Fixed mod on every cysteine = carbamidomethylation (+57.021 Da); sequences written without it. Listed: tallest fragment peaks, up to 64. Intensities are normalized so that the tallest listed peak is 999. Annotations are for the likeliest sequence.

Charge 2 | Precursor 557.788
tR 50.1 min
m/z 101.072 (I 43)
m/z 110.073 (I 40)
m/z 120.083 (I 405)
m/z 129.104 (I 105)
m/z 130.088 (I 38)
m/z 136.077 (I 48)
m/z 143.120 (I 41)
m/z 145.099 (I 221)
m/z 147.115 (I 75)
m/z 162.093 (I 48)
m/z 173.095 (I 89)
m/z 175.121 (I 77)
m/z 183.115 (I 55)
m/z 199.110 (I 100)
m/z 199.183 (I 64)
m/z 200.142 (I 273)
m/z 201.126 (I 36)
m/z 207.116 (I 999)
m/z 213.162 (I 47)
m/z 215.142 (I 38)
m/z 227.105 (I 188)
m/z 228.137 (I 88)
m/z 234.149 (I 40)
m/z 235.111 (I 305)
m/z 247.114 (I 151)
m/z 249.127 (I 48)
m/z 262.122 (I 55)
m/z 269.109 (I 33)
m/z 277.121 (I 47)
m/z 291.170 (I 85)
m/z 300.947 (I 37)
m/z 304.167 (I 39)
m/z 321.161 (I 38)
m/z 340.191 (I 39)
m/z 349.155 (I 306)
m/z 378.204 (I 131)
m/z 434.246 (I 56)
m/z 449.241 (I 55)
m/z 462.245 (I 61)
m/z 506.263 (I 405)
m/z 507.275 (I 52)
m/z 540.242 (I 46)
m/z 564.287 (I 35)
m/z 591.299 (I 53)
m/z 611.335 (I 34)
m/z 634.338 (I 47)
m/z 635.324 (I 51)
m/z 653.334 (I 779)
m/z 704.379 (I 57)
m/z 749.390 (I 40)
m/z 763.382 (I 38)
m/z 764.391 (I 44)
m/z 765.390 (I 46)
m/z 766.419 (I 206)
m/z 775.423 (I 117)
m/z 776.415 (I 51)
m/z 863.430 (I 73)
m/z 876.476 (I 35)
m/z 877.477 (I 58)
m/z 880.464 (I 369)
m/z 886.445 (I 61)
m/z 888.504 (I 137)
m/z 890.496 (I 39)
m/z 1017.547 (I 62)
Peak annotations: 147.115 = y1; 234.149 = y2; 291.170 = y3; 378.204 = y4; 449.241 = y5; 506.263 = y6; 653.334 = y7; 766.419 = y8; 880.464 = y9; 235.111 = b2; 349.155 = b3; 462.245 = b4; 129.104 = y1-H2O; 130.088 = y1-NH3; 635.324 = y7-H2O; 749.390 = y8-NH3; 863.430 = y9-NH3; 591.299 = b5-H2O; 207.116 = a2; 321.161 = a3; 434.246 = a4; 200.142 = int. NI-CO; 228.137 = int. NI; 262.122 = int. FN; 120.083 = imm F
Peptide call: SFNIFGASGSK
Conf.: confident
Other contenders: nothing close
PTMs: none
Formula: C50H75N13O16
Monoisotopic mass: 1113.5455 Da
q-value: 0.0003
Taxon: Carnobacterium maltaromaticum
Stretches of unproven order: S1-F2

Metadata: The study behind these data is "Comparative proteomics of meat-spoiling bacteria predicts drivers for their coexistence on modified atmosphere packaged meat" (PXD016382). The sample: material: bacterial cells; medium: meat simulation medium; time: exponential growth phase. Protease: trypsin. Instrument: Q Exactive HF-X (fragmentation by HCD).